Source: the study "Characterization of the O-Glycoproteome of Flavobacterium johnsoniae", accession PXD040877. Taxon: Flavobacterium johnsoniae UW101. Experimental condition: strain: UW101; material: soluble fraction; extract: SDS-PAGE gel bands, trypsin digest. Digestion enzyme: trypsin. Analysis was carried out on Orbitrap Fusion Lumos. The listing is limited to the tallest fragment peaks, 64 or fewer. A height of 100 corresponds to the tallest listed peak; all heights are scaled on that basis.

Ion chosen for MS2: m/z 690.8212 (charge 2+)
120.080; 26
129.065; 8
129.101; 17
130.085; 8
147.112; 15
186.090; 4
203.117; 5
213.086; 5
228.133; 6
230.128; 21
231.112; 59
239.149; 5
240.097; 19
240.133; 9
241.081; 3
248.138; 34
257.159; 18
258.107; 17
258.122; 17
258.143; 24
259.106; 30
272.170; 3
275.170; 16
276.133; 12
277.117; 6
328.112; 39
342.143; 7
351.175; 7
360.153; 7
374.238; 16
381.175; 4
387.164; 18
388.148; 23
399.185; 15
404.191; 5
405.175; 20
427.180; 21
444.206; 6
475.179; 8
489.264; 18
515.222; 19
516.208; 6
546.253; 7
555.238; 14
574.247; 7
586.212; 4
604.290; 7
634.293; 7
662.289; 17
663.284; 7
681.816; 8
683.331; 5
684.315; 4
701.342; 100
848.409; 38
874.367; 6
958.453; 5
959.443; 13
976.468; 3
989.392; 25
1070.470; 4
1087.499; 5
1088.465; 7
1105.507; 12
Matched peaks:
m/z 147.112: y1
m/z 275.170: y2
m/z 374.238: y3
m/z 489.264: y4
m/z 604.290: y5
m/z 701.342: y6
m/z 351.175: y6^2
m/z 848.409: y7
m/z 976.468: y8
m/z 1105.507: y9
m/z 276.133: b2
m/z 405.175: b3
m/z 129.101: y1-H2O
m/z 130.085: y1-NH3
m/z 257.159: y2-H2O
m/z 258.143: y2-NH3
m/z 683.331: y6-H2O
m/z 684.315: y6-NH3
m/z 958.453: y8-H2O
m/z 959.443: y8-NH3
m/z 1087.499: y9-H2O
m/z 258.122: b2-H2O
m/z 259.106: b2-NH3
m/z 387.164: b3-H2O
m/z 388.148: b3-NH3
m/z 515.222: b4-H2O
m/z 516.208: b4-NH3
m/z 662.289: b5-H2O
m/z 874.367: b7-H2O
m/z 989.392: b8-H2O
m/z 1088.465: b9-H2O
m/z 248.138: a2
m/z 681.816: precursor-H2O^2
m/z 213.086: int. PD
m/z 228.133: int. VQ
m/z 240.097: int. EQ-H2O
m/z 258.107: int. EQ
m/z 277.117: int. FE
m/z 328.112: int. PDD
m/z 360.153: int. FPD
m/z 427.180: int. PDDV
m/z 475.179: int. FPDD
m/z 555.238: int. PDDVQ
m/z 120.080: imm F
Possible sequences:
1) QFEQFPDDVQK: 99%
Molecular formula: C62H89N15O21 | Calculated monoisotopic mass: 1379.6357 Da | Bonds covered: 9 of 10 | Protein match: Acyl carrier protein phosphodiesterase (Fjoh_4505, A5FBB0) | Position in protein: 30-40 | Neutral mass: 1379.628 Da